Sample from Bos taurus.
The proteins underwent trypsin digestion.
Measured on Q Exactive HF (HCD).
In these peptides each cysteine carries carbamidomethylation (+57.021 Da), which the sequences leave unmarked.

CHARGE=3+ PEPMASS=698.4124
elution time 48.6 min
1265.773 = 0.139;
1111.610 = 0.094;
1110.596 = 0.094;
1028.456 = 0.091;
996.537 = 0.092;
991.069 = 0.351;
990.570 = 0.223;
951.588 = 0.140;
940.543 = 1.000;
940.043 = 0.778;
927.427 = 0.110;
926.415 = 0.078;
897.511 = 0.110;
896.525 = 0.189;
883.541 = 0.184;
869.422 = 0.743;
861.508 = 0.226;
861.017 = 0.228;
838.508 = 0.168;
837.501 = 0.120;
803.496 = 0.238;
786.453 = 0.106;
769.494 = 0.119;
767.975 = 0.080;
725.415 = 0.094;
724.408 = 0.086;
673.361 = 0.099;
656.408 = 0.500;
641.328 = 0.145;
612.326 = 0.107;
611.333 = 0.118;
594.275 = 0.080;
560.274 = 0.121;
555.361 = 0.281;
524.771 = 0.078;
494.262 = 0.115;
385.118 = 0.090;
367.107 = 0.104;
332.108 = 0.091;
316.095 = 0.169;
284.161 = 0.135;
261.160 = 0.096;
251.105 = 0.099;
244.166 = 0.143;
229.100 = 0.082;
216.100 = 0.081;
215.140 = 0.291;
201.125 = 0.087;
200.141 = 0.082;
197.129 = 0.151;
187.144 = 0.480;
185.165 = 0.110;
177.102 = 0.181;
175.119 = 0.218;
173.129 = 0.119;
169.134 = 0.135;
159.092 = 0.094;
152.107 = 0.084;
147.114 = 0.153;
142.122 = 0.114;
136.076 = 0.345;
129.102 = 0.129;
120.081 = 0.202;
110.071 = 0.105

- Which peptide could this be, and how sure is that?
  1. LTSADALRPSVVNITGPLIR (prob. 0.99)

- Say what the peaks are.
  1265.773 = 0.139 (y(12));
1111.610 = 0.094 (b(11));
1110.596 = 0.094 (none);
1028.456 = 0.091 (none);
996.537 = 0.092 (none);
991.069 = 0.351 (y(19)++ isotope);
990.570 = 0.223 (y(19)++);
951.588 = 0.140 (none);
940.543 = 1.000 (y(18)++ isotope);
940.043 = 0.778 (y(18)++);
927.427 = 0.110 (none);
926.415 = 0.078 (none);
897.511 = 0.110 (none);
896.525 = 0.189 (y(17)++);
883.541 = 0.184 (y(8));
869.422 = 0.743 (none);
861.508 = 0.226 (none);
861.017 = 0.228 (y(16)++);
838.508 = 0.168 (none);
837.501 = 0.120 (none);
803.496 = 0.238 (y(15)++);
786.453 = 0.106 (none);
769.494 = 0.119 (y(7));
767.975 = 0.080 (y(14)++);
725.415 = 0.094 (none);
724.408 = 0.086 (none);
673.361 = 0.099 (none);
656.408 = 0.500 (y(6));
641.328 = 0.145 (none);
612.326 = 0.107 (none);
611.333 = 0.118 (none);
594.275 = 0.080 (none);
560.274 = 0.121 (none);
555.361 = 0.281 (y(5));
524.771 = 0.078 (none);
494.262 = 0.115 (none);
385.118 = 0.090 (none);
367.107 = 0.104 (none);
332.108 = 0.091 (none);
316.095 = 0.169 (none);
284.161 = 0.135 (b(3)-H2O);
261.160 = 0.096 (none);
251.105 = 0.099 (none);
244.166 = 0.143 (none);
229.100 = 0.082 (none);
216.100 = 0.081 (none);
215.140 = 0.291 (b(2));
201.125 = 0.087 (none);
200.141 = 0.082 (none);
197.129 = 0.151 (b(2)-H2O);
187.144 = 0.480 (a(2));
185.165 = 0.110 (none);
177.102 = 0.181 (none);
175.119 = 0.218 (y(1));
173.129 = 0.119 (none);
169.134 = 0.135 (none);
159.092 = 0.094 (none);
152.107 = 0.084 (none);
147.114 = 0.153 (none);
142.122 = 0.114 (none);
136.076 = 0.345 (none);
129.102 = 0.129 (none);
120.081 = 0.202 (none);
110.071 = 0.105 (none)